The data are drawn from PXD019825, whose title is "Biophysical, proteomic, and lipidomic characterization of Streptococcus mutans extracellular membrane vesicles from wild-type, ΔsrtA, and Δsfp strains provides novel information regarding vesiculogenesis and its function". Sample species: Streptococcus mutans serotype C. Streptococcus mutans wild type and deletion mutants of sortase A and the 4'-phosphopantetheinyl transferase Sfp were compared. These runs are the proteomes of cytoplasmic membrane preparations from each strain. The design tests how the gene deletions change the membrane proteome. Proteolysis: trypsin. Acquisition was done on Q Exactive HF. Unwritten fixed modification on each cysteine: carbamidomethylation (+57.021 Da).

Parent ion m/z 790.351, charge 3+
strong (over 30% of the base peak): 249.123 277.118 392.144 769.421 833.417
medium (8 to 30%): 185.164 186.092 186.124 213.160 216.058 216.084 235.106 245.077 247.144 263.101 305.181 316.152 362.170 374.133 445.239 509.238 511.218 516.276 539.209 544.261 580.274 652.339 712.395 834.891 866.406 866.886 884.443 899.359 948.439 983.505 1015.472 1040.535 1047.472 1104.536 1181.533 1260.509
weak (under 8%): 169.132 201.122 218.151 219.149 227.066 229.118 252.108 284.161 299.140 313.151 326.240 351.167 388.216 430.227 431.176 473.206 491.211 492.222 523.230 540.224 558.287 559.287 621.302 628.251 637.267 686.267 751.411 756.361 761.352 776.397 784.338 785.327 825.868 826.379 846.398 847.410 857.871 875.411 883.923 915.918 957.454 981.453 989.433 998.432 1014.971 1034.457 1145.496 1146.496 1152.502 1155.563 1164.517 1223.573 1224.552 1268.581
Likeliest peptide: FEDFVFNDNHGVN(deam)GPVAGM(ox)SAK
Confidence: 0.99
Matched intensity: 64%
Bonds covered: 12 of 21
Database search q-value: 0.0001
Source protein: Aldehyde-alcohol dehydrogenase (adhE, A0AAX1K2M4)
Protein positions: 293-314
Order not fixed by the main ion series: F1-E2, V5-N9, G11-V12, P15-V16, G18-M19, A21-K22
Assignments: y2-NH3 at 201.122; y2 at 218.151; int(FV-CO) at 219.149; int(ED-H2O) at 227.066; int(DF-CO) at 235.106; int(ED) at 245.077; int(FV) at 247.144; a2 at 249.123; int(NH) at 252.108; int(DF) at 263.101; b2 at 277.118; y3 at 305.181; int(DFV) at 362.170; b3-H2O at 374.133; y4-CH4SO at 388.216; b3 at 392.144; y5-CH4SO at 445.239; int(EDFV) at 491.211; y5 at 509.238; a4 at 511.218; y6-CH4SO at 516.276; b4 at 539.209; y12-NH3++ at 544.261; y6 at 580.274; y13++ at 621.302; y8-CH4SO at 712.395; y9-CH4SO at 769.421; y8 at 776.397; prec-H2O+++ at 784.338; y9 at 833.417; y17-NH3++ at 857.871; y18-CH4SO++ at 883.923; y10-CH4SO at 884.443; y18++ at 915.918; y10 at 948.439; y12-CH4SO at 1040.535; y12 at 1104.536; y13-H2O at 1223.573; y13-NH3 at 1224.552